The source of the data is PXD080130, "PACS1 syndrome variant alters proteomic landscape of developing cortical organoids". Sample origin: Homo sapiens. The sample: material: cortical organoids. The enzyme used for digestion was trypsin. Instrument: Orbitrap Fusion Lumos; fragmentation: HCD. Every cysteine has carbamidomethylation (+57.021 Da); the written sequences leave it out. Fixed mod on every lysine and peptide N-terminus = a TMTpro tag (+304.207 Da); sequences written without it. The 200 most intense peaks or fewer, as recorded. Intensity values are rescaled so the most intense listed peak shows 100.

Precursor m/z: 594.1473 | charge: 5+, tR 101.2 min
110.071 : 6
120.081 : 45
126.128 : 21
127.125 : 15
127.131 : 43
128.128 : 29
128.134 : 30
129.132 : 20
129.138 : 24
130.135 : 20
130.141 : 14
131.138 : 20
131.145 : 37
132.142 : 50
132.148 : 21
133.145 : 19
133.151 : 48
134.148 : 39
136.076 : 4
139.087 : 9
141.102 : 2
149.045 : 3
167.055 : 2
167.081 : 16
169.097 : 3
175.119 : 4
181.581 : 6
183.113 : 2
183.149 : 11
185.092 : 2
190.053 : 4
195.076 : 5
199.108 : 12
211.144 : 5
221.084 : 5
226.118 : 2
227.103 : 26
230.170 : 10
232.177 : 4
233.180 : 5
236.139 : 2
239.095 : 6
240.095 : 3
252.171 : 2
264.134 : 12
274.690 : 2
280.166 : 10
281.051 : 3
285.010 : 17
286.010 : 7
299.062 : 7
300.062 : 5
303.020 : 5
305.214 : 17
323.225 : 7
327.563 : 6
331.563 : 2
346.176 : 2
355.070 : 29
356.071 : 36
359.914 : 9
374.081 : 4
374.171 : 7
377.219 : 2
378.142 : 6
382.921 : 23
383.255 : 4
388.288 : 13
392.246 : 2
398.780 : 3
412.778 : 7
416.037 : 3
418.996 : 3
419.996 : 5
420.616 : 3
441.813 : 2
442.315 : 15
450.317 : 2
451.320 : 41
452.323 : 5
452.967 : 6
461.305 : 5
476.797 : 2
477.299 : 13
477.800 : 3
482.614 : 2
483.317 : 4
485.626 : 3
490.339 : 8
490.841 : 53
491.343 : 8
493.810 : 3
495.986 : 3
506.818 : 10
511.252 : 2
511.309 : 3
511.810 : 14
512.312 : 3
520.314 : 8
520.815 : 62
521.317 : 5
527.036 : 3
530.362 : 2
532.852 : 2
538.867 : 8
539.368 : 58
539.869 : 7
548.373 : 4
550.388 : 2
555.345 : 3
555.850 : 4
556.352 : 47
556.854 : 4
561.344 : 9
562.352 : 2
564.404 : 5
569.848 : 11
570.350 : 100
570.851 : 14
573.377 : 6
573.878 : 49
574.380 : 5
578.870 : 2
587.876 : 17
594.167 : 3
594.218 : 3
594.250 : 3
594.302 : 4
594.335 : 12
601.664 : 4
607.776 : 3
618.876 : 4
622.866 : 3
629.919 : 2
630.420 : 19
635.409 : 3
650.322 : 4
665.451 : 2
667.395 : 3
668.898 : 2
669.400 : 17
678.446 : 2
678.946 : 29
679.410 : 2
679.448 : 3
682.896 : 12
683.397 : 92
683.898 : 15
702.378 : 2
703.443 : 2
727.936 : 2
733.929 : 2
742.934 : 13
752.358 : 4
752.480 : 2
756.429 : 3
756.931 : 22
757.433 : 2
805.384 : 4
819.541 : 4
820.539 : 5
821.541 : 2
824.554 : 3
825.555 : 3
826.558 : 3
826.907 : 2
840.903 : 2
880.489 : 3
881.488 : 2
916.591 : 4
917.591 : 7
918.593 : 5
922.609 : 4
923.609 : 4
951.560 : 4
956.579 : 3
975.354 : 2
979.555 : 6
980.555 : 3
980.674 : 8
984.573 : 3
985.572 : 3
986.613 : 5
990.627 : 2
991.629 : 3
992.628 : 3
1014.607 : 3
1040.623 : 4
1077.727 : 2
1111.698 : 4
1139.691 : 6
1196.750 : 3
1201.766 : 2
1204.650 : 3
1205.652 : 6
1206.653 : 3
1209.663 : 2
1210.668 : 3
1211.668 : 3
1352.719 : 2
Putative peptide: SKESVPEFPLS[Phospho]PPKK
Match confidence: 99%
Theoretical neutral mass: 2965.7036 Da; Precursor mass error: -1.2 ppm; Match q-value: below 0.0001; Protein: Stathmin (STMN1, P16949); Location: 28-42; Organism: Homo sapiens; Measured neutral mass: 2965.700 Da
Peaks accounted for: 120.08 -> imm F | 126.13 -> reporter ion | 127.13 -> reporter ion | 127.13 -> reporter ion | 128.13 -> reporter ion | 128.13 -> reporter ion | 129.13 -> reporter ion | 129.14 -> reporter ion | 130.14 -> reporter ion | 130.14 -> reporter ion | 131.14 -> reporter ion | 131.15 -> reporter ion | 132.14 -> reporter ion | 132.15 -> reporter ion | 133.15 -> reporter ion | 133.15 -> reporter ion | 134.15 -> reporter ion | 183.15 -> int. PL-28 | 199.11 -> int. PE-28 | 211.14 -> int. PL | 227.10 -> int. PE | 305.21 -> cleaved tag | 327.56 -> y3^3 | 359.91 -> y4^3 | 374.17 -> int. PEF | 378.14 -> int. PLS[Phospho] | 392.25 -> b1 | 412.78 -> b2^2 | 442.32 -> y2^2 | 451.32 -> y1 | 452.32 -> y1 isotope | 477.30 -> b3^2 | 477.80 -> b3^2 isotope | 485.63 -> y7^3 | 490.84 -> y3^2 | 491.34 -> y3^2 isotope | 511.81 -> b4-18^2 | 512.31 -> b4-18^2 isotope | 520.82 -> b4^2 | 521.32 -> b4^2 isotope | 530.36 -> int. PK | 539.37 -> y4^2 | 539.87 -> y4^2 isotope | 561.34 -> b5-18^2 | 562.35 -> int. KE | 570.35 -> b5^2 | 570.85 -> b5^2 isotope | 573.88 -> y5-98^2 | 574.38 -> y5-98^2 isotope | 618.88 -> b6^2 | 622.87 -> y5^2 | 630.42 -> y6-98^2 | 678.95 -> y7-98^2 | 679.41 -> y6^2 | 679.45 -> y7-98^2 isotope | 683.40 -> b7^2 | 683.90 -> b7^2 isotope | 727.94 -> y7^2 | 752.48 -> y8-98^2 | 756.93 -> b8^2 | 757.43 -> b8^2 isotope | 824.55 -> b2 | 980.67 -> y3 | 1040.62 -> b4 | 1077.73 -> y4 | 1111.70 -> a5 | 1139.69 -> b5